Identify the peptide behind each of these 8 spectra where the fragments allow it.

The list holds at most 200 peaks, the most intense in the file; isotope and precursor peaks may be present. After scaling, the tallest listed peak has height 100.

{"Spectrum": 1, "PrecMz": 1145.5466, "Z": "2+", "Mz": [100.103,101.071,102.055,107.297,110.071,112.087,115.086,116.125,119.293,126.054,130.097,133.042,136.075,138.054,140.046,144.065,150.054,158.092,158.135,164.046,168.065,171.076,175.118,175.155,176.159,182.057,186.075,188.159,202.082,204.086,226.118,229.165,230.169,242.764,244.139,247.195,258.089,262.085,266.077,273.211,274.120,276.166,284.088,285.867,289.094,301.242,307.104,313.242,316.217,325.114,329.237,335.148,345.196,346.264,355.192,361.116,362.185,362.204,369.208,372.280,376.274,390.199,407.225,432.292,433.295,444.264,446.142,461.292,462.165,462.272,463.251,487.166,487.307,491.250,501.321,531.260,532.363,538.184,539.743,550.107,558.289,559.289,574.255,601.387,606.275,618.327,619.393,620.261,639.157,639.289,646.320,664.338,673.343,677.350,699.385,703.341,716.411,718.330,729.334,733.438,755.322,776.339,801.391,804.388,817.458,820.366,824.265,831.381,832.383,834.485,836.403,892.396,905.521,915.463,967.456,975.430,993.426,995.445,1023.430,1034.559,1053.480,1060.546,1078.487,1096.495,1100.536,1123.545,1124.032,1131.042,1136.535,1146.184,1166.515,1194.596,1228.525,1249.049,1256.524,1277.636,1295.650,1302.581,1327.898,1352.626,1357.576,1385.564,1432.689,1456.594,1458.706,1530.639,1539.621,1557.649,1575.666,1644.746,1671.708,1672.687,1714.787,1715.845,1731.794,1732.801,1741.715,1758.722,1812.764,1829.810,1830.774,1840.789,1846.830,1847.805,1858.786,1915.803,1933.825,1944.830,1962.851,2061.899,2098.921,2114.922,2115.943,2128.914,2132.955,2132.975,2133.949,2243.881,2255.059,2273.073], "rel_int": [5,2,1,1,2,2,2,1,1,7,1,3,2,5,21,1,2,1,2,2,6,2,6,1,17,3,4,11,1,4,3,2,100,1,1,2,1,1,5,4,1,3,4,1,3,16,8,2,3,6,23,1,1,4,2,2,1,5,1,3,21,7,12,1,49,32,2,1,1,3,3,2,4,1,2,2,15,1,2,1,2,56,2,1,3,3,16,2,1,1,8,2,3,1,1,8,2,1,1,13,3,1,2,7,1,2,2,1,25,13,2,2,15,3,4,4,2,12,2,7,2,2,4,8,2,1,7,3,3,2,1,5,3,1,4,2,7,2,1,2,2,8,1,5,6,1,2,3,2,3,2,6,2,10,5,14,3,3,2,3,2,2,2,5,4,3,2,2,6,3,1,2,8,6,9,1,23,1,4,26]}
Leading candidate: unidentified
Neutral mass: 2289.079 Da

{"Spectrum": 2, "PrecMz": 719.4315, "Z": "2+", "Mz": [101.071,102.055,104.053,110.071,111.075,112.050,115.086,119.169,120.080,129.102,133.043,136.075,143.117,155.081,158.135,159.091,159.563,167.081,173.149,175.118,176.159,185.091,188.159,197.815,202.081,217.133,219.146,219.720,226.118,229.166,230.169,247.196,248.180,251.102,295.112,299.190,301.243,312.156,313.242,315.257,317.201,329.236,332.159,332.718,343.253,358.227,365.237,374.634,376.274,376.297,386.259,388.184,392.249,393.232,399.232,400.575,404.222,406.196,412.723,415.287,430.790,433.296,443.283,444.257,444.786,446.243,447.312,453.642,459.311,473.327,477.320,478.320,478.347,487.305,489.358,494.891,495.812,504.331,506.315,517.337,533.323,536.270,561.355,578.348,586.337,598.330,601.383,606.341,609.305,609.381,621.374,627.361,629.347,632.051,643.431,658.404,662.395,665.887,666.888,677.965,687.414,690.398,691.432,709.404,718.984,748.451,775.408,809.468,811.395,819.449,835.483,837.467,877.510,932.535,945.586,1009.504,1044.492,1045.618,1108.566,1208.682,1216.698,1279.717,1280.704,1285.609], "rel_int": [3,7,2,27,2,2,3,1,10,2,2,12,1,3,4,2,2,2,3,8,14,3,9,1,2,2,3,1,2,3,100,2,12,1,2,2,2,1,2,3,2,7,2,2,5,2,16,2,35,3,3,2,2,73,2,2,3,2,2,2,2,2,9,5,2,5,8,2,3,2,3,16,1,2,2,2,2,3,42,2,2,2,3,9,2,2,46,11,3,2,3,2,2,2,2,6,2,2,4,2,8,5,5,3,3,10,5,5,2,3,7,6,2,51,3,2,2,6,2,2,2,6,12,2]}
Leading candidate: [TMT6plex]-YIPSFPQK[TMT6plex]
P(correct): 0.90
PTMs: a TMT 6/10/11-plex tag on the N-terminus and a TMT 6/10/11-plex tag on K8
Precursor mass error: +3.6 ppm
Protein: Beta-lactamase-related domain-containing protein (NEMVEDRAFT_v1g41194, A7SXM2)
Neutral mass: 1436.848 Da
Matched peaks: 101.07 = Q immonium, 120.08 = F immonium, 136.08 = Y immonium, 167.08 = PS-H2O internal, 185.09 = PS internal, 226.12 = PQ internal, 230.17 = intact tag, 332.16 = PSF internal, 365.24 = a1+, 376.27 = y1+, 393.23 = b1+, 478.32 = a2+, 487.31 = y2-NH3+, 504.33 = y2+, 506.32 = b2+, 601.38 = y3+, 690.40 = b4+, 748.45 = y4+, 809.47 = a5+, 819.45 = b5-H2O+, 835.48 = y5+, 837.47 = b5+, 932.54 = y6+, 1045.62 = y7+

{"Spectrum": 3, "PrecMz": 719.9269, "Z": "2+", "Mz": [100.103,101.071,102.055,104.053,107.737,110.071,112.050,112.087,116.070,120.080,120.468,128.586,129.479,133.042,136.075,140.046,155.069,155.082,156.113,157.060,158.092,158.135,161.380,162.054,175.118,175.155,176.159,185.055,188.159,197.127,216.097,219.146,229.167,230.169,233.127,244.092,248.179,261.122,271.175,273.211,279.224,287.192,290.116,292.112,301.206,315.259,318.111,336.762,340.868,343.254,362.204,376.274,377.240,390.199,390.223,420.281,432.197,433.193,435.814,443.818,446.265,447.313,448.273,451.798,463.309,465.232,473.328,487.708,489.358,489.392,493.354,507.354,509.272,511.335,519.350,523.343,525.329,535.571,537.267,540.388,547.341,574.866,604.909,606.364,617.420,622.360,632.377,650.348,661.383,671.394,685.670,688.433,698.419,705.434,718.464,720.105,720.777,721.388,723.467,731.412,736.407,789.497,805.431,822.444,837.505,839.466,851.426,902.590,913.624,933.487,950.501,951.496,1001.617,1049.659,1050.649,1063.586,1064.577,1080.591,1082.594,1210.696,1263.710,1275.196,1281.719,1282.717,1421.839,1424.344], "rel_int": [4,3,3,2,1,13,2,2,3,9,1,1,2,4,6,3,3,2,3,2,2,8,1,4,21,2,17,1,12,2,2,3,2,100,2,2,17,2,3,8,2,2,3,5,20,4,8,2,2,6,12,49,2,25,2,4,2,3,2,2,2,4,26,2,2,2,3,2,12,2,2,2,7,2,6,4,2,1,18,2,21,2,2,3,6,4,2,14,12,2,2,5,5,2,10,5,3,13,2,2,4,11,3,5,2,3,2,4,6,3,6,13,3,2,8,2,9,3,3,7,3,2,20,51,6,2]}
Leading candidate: unidentified
Neutral mass: 1437.839 Da

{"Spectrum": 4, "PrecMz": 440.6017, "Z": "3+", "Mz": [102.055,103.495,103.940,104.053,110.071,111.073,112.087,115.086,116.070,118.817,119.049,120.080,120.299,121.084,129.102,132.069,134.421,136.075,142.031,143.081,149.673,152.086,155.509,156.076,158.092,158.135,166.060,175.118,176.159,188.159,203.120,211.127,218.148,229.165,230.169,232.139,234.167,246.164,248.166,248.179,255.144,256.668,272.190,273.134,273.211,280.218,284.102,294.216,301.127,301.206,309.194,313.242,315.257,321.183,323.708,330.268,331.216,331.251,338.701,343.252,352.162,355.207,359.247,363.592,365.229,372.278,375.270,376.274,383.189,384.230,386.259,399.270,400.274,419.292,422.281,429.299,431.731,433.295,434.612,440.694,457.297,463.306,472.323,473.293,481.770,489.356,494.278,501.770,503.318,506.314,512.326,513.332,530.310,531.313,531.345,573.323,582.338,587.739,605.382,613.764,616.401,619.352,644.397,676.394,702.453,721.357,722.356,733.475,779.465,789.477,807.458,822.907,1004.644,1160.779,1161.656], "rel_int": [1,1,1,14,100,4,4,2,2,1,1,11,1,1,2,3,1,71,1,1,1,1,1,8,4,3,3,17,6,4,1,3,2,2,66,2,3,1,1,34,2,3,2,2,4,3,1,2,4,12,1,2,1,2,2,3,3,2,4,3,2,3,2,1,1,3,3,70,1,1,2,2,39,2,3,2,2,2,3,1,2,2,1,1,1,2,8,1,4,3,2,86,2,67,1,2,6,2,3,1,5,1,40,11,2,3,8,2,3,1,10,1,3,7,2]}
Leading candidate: [TMT6plex]-AVMLYHK[TMT6plex]
P(correct): 0.90
PTMs: a TMT 6/10/11-plex tag on the N-terminus and a TMT 6/10/11-plex tag on K7
Precursor mass error: -0.3 ppm
Protein: Intraflagellar transport protein 140 homolog (NEMVEDRAFT_v1g122551, A7SLF0)
Neutral mass: 1318.783 Da
Matched peaks: 104.05 = M immonium, 110.07 = H immonium, 111.07 = H immonium M+1, 136.08 = Y immonium, 230.17 = intact tag, 273.13 = YH-CO internal, 273.21 = a1+, 301.13 = YH internal, 301.21 = b1+, 338.70 = y3++, 359.25 = y1-NH3+, 372.28 = a2+, 376.27 = y1+, 400.27 = b2+, 503.32 = a3+, 513.33 = y2+, 531.31 = b3+, 616.40 = a4+, 644.40 = b4+, 676.39 = y3+, 779.47 = a5+, 789.48 = y4+, 807.46 = b5+

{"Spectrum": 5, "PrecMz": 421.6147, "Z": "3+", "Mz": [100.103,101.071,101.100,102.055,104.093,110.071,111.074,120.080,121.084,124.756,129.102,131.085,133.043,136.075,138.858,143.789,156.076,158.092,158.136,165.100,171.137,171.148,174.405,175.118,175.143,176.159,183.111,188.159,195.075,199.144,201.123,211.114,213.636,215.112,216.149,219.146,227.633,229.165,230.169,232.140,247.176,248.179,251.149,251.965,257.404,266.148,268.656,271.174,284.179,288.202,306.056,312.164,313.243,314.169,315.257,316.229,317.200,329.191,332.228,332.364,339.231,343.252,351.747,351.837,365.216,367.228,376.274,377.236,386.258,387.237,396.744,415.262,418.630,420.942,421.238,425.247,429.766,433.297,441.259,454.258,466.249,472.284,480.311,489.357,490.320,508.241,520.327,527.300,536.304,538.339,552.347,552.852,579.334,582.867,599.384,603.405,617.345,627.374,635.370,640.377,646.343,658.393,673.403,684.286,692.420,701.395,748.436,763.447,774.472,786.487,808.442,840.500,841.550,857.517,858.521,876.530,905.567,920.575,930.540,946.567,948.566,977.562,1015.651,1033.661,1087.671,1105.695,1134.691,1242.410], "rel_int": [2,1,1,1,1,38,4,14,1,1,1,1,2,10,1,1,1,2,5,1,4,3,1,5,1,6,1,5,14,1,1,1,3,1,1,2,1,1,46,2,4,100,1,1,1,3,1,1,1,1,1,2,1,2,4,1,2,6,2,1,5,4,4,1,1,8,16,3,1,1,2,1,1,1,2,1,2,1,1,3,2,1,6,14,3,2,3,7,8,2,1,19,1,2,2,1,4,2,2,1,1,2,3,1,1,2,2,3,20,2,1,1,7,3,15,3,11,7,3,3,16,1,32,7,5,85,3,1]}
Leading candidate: no confident match
Neutral mass: 1261.822 Da

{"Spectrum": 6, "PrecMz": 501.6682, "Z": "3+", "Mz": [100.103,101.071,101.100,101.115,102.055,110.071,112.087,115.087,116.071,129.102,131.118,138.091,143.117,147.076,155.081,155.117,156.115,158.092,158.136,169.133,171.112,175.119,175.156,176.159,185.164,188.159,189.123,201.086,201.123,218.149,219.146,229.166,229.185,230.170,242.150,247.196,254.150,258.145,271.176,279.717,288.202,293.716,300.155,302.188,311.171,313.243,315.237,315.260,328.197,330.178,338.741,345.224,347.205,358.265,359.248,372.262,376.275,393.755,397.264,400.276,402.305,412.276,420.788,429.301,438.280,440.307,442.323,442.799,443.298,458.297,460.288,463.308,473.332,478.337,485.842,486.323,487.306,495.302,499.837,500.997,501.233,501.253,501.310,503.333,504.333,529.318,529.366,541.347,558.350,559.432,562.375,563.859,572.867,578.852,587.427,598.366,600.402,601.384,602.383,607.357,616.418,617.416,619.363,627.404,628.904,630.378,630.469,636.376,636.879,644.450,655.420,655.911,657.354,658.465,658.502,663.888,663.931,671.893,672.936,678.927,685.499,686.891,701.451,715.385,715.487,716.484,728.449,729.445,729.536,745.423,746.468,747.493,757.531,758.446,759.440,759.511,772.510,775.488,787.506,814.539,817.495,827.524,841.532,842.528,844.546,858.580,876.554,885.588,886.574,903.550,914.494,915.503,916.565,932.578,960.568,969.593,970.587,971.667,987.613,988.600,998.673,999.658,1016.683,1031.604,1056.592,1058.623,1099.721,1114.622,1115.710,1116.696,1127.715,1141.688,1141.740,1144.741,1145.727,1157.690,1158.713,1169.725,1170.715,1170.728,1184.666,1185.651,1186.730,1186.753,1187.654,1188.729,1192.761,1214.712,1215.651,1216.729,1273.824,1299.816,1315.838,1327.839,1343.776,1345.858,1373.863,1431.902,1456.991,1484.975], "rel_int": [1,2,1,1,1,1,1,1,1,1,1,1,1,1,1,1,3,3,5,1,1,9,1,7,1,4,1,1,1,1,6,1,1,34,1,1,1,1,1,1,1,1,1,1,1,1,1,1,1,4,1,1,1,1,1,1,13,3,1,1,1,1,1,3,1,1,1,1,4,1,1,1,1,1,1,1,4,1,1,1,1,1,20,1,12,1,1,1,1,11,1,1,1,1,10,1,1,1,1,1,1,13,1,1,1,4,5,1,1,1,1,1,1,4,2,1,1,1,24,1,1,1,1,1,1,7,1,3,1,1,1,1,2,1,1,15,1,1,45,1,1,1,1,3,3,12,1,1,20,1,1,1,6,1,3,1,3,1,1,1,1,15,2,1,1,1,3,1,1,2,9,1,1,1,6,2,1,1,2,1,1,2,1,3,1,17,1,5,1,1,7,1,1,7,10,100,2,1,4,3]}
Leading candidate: [TMT6plex]-K[TMT6plex]AEVLQK[TMT6plex]
P(correct): 0.95
PTMs: a TMT 6/10/11-plex tag on the N-terminus, a TMT 6/10/11-plex tag on K1 and a TMT 6/10/11-plex tag on K7
Precursor mass error: +1.8 ppm
Protein: Uncharacterized protein (NEMVEDRAFT_v1g243062, A7S5T7)
Neutral mass: 1501.983 Da
Matched peaks: 101.07 = Q immonium, 102.06 = E immonium, 230.17 = intact tag, 300.16 = AEV internal, 358.27 = y1-H2O+, 359.25 = y1-NH3+, 376.28 = y1+, 486.32 = y2-H2O+, 487.31 = y2-NH3+, 504.33 = y2+, 559.43 = a1+, 587.43 = b1+, 617.42 = y3+, 630.47 = a2+, 658.47 = b2+, 716.48 = y4+, 759.51 = a3+, 787.51 = b3+, 827.52 = y5-H2O+, 858.58 = a4+, 886.57 = b4+, 916.57 = y6+, 971.67 = a5+, 999.66 = b5+, 1099.72 = a6+, 1127.72 = b6+

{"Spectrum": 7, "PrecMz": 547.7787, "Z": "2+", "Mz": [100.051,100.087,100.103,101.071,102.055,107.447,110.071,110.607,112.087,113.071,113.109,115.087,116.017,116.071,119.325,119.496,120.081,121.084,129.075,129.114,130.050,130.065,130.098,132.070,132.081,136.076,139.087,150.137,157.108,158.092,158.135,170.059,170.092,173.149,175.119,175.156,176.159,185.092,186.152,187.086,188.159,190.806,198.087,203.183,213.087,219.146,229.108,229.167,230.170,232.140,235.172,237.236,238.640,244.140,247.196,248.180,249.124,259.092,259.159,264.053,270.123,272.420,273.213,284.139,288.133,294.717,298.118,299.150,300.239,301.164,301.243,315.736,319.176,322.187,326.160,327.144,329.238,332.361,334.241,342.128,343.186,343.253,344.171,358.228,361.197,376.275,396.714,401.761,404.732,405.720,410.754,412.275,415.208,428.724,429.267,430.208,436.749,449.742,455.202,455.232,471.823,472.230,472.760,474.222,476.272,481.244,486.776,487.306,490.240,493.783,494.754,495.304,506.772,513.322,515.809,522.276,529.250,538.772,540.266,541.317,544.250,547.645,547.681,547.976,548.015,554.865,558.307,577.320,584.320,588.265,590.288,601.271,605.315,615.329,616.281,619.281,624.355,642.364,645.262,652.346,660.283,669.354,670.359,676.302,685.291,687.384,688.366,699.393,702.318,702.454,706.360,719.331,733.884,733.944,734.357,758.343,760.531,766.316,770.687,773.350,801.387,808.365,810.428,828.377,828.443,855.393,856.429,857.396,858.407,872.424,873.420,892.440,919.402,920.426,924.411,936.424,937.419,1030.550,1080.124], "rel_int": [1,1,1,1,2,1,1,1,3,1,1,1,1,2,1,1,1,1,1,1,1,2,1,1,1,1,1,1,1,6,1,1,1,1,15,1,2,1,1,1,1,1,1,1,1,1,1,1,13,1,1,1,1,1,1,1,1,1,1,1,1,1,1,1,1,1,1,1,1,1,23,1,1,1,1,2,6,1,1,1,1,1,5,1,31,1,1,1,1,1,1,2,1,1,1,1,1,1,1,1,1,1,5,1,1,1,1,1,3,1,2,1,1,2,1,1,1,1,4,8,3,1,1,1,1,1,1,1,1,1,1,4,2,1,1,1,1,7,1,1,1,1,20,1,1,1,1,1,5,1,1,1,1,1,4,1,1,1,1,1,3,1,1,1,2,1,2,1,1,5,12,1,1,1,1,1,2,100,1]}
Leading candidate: not identified
Neutral mass: 1093.543 Da

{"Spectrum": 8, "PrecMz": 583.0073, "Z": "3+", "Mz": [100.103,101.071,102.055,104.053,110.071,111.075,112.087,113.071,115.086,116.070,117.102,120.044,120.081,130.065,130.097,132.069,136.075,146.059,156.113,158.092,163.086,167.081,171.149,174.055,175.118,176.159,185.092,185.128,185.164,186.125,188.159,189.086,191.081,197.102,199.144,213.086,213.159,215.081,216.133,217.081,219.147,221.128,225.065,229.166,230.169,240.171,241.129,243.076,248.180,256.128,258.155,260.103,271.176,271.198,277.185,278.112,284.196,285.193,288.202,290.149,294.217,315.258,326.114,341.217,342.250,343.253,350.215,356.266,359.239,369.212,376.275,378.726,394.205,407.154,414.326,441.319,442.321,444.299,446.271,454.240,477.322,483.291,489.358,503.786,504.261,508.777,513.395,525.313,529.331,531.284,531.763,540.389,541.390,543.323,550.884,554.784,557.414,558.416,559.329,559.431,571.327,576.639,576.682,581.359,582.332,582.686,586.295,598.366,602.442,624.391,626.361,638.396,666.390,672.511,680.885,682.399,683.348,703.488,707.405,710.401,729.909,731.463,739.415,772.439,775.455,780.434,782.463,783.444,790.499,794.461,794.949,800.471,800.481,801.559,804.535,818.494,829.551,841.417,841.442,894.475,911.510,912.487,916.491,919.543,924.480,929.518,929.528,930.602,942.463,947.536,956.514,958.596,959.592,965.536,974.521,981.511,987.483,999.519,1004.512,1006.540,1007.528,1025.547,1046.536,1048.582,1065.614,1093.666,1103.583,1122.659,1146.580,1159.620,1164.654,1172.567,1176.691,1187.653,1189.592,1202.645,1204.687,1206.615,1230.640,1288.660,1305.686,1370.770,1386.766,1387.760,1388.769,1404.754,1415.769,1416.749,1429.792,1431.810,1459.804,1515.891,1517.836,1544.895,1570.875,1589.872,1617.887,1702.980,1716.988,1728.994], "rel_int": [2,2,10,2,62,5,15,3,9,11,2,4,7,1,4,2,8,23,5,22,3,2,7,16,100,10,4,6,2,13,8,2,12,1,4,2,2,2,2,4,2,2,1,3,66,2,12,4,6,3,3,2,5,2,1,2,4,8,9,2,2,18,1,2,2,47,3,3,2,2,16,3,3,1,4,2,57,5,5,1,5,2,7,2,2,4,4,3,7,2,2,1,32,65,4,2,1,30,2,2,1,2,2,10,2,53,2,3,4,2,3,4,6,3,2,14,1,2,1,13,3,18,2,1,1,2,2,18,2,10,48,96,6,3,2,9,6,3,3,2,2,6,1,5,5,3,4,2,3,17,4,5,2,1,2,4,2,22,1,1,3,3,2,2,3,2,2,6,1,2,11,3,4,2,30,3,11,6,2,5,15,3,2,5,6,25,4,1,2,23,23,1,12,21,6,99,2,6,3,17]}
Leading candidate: unassigned
Neutral mass: 1746.000 Da

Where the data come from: Biological source: Nematostella vectensis. Mesoglea decellularized with N-lauryl-sarcosinate and water washes; proteins solubilized in 1 M DTT at 90 °C, TCA precipitated, SP3 trypsin digestion, TMT10plex labelling pooled as TMT9plex, offline high pH RP fractionation, LC-MS/MS on Q Exactive. Digestion of the proteins employed trypsin. Measurements were performed with Q Exactive as the instrument.